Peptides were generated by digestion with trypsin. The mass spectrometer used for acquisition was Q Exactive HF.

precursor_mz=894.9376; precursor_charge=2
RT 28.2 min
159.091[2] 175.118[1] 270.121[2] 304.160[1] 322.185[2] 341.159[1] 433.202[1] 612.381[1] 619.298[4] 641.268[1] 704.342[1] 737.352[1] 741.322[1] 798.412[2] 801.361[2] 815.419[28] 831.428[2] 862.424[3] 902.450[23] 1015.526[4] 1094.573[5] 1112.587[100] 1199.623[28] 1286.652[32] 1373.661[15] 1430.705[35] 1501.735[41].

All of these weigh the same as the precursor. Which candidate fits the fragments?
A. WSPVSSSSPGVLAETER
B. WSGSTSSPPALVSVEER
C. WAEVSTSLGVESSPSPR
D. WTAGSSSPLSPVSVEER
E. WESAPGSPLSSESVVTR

Final answer: D, WTAGSSSPLSPVSVEER. Matches among the b and y ions: 2 for A, 4 for B, 2 for C, 12 for D and 1 for E.

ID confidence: 0.99
Fragment matches: 159.091 is immonium W | 175.118 is y1 | 270.121 is b2-H2O | 304.160 is y2 | 341.159 is b3-H2O | 433.202 is y3 | 619.298 is y5 | 815.419 is y7 | 902.450 is y8 | 1015.526 is y9 | 1094.573 is y10-H2O | 1112.587 is y10 | 1199.623 is y11 | 1286.652 is y12 | 1373.661 is y13 | 1430.705 is y14 | 1501.735 is y15